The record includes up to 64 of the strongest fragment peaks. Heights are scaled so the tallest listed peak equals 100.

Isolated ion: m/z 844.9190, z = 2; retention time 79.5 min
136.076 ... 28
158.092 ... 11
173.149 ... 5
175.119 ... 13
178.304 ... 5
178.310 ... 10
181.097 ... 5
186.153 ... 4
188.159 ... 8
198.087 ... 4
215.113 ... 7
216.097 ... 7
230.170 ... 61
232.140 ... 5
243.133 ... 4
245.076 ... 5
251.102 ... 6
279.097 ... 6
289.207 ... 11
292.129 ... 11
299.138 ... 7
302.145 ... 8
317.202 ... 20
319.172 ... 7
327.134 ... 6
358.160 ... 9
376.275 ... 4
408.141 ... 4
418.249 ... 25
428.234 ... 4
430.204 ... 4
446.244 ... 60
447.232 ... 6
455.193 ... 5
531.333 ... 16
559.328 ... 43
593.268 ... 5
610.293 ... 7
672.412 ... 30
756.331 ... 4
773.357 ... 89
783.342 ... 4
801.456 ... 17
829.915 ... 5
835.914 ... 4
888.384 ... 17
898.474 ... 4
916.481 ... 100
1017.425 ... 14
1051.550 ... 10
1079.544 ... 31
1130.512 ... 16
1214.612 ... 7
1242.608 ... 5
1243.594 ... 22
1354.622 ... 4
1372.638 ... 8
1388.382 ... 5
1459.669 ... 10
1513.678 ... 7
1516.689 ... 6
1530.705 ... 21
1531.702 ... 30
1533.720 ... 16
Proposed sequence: [TMT6plex]-SELLEDYYQSGR - 99%
Mods: a TMT 6/10/11-plex tag on the N-terminus; Chemical formula: C71[13C]4H114N17[15N]O26; Error: -1.3 ppm; Bond coverage: 11 of 11; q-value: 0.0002; Protein's organism: Mus musculus; Termini: one end was not made by the enzyme; Stretches of unproven order: none
Assignments: [(136.076, "imm Y"), (158.092, "y1-NH3"), (175.119, "y1"), (198.087, "internal-QS-H2O"), (215.113, "y2-NH3"), (216.097, "internal-QS"), (230.170, "tag ion"), (232.140, "y2"), (243.133, "internal-EL"), (245.076, "internal-ED"), (251.102, "internal-DY-CO"), (279.097, "internal-DY"), (289.207, "a1"), (292.129, "internal-YQ"), (299.138, "internal-YY-CO"), (302.145, "y3-NH3"), (317.202, "b1"), (319.172, "y3"), (327.134, "internal-YY"), (358.160, "internal-LED"), (408.141, "internal-EDY"), (418.249, "a2"), (428.234, "b2-H2O"), (430.204, "y4-NH3"), (446.244, "b2"), (447.232, "y4"), (455.193, "internal-YYQ"), (531.333, "a3"), (559.328, "b3"), (593.268, "y5-NH3"), (610.293, "y5"), (672.412, "b4"), (756.331, "y6-NH3"), (773.357, "y6"), (801.456, "b5"), (835.914, "parent-H2O^2"), (888.384, "y7"), (898.474, "b6-H2O"), (916.481, "b6"), (1017.425, "y8"), (1051.550, "a7"), (1079.544, "b7"), (1130.512, "y9"), (1214.612, "a8"), (1242.608, "b8"), (1243.594, "y10"), (1354.622, "y11-H2O"), (1372.638, "y11")]

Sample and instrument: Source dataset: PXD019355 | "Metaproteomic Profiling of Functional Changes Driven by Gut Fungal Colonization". The specimen is from Mus musculus. Sample conditions: material: jejunal tissue. Proteins were cut into peptides with trypsin. Tandem mass spectra were obtained on Orbitrap Fusion Lumos by means of HCD fragmentation.